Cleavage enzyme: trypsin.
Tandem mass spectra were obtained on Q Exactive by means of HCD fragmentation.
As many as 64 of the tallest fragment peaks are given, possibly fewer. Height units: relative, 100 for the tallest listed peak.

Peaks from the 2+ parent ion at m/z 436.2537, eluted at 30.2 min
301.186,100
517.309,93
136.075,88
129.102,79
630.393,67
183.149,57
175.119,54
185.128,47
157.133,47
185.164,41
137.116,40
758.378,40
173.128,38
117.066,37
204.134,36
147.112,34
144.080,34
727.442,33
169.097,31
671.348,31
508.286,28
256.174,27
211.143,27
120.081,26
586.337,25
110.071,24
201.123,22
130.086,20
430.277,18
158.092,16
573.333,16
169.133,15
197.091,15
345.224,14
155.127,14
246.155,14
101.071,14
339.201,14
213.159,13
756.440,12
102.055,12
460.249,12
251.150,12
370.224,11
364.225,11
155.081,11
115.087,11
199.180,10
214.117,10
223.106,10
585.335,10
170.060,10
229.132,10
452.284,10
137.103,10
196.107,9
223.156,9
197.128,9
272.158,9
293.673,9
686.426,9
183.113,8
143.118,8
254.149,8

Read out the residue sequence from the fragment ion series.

Since the precursor at m/z 436.2537 has charge 2+, its neutral mass is 870.493 Da.

y series (read from the C-terminus; start 19.018, water plus a proton):
y1 175.119: +156.101 = R
y2 246.155: +71.036 = A
y4 430.277: +184.122 = a gap, perhaps A + L/I
y5 517.309: +87.032 = S
y6 630.393: +113.084 = L/I
y7 727.442: +97.049 = P
From the final y ion to the full peptide (MH+): 144.06 = S with the terminal +57.02

So far the sequence reads [Carbamidomethyl]-SPLS<gap 184.122>AR, with masses in place of the unread parts. Any L could be I.

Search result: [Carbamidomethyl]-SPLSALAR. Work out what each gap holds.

184.122 Da is AL, whose residues add up to 184.121.
The whole peptide comes to 870.492 Da, against 870.493 measured.

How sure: 90%
Matched peaks: 117.066 [a1], 158.092 [y1-NH3], 175.119 [y1], 214.117 [a2], 229.132 [y2-NH3], 246.155 [y2], 254.149 [internal LSA-H2O], 272.158 [internal LSA], 364.225 [y7²⁺], 430.277 [y4], 517.309 [y5], 630.393 [y6], 727.442 [y7]